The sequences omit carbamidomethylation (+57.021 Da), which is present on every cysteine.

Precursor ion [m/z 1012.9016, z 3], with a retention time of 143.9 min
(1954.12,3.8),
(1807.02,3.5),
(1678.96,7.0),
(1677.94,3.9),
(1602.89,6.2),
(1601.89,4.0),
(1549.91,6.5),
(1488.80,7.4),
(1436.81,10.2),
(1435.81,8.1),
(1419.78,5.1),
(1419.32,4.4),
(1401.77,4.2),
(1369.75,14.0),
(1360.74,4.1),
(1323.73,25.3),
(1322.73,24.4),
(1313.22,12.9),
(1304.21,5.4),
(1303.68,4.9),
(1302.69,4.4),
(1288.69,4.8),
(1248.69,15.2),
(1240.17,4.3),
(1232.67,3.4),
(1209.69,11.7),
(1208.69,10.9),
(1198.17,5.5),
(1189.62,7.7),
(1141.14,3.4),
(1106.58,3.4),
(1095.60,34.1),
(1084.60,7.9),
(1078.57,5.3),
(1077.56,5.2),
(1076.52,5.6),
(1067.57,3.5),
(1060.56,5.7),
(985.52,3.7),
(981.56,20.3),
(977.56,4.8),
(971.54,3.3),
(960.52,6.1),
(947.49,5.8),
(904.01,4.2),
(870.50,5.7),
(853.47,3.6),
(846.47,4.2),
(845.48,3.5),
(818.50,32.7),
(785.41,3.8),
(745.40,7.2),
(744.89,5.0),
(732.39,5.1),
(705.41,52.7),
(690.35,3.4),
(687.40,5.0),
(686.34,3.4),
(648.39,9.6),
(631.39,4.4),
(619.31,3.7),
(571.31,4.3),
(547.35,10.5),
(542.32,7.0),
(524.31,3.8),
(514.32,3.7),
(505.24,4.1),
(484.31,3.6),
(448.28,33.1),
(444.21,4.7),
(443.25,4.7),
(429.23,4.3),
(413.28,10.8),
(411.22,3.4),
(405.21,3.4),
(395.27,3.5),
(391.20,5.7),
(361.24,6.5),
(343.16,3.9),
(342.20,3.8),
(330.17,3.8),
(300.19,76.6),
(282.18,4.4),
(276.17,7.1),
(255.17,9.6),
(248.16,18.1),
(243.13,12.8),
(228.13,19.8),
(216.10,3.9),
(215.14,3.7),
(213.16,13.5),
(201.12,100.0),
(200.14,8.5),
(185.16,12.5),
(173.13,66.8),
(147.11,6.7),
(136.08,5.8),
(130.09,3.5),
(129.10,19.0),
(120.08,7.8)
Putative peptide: SLVLETNLDVFKELINLNYIGTVSLTK
Assignment confidence: secure
Elemental formula: C139H230N32O43
Precursor error: +1.2 ppm
Backbone bonds with an ion: 22 of 26
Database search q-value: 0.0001
Protein match: Dehydrogenase/reductase SDR family member 7 (Dhrs7, Q9CXR1)
Protein's organism: Mus musculus
Order not shown by the fragments: S1-L2, T6-L8, F11-K12
Fragment annotation:
m/z 147.11: y1
m/z 248.16: y2
m/z 361.24: y3
m/z 448.28: y4
m/z 547.35: y5
m/z 648.39: y6
m/z 705.41: y7
m/z 818.50: y8
m/z 981.56: y9
m/z 1095.60: y10
m/z 1208.69: y11
m/z 1322.73: y12
m/z 1435.81: y13
m/z 1677.94: y15
m/z 201.12: b2
m/z 300.19: b3
m/z 413.28: b4
m/z 542.32: b5
m/z 870.50: b8
m/z 985.52: b9
m/z 1084.60: b10
m/z 1488.80: b13
m/z 1601.89: b14
m/z 129.10: y1-H2O
m/z 130.09: y1-NH3
m/z 687.40: y7-H2O
m/z 1078.57: y10-NH3
m/z 1304.21: y23-NH3 2+
m/z 1360.74: y24-NH3 2+
m/z 282.18: b3-H2O
m/z 395.27: b4-H2O
m/z 524.31: b5-H2O
m/z 853.47: b8-NH3
m/z 173.13: a2
m/z 514.32: a5
m/z 185.16: int(LV-CO)
m/z 200.14: int(NL-CO)
m/z 213.16: int(LV)
m/z 215.14: int(LT)
m/z 216.10: int(TN)
m/z 228.13: int(NL)
m/z 243.13: int(LE)
m/z 276.17: int(FK)
m/z 342.20: int(VLE)
m/z 343.16: int(NLD)
m/z 391.20: int(LNY)
m/z 405.21: int(FKE)
m/z 443.25: int(VLET)
m/z 444.21: int(TNLD)
m/z 484.31: int(KELI)
m/z 505.24: int(NLNY)
m/z 120.08: Imm-F
m/z 136.08: Imm-Y
m/z 1209.69: y11 isotope
m/z 1323.73: y12 isotope
m/z 1436.81: y13 isotope
m/z 1602.89: b14 isotope
m/z 1678.96: y15 isotope

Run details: Sample: Mus musculus. Experimental condition: genotype: wild type; material: intestine; extract: integral membrane fraction (carbonate-extracted); time: adult. Proteins were cut into peptides with trypsin.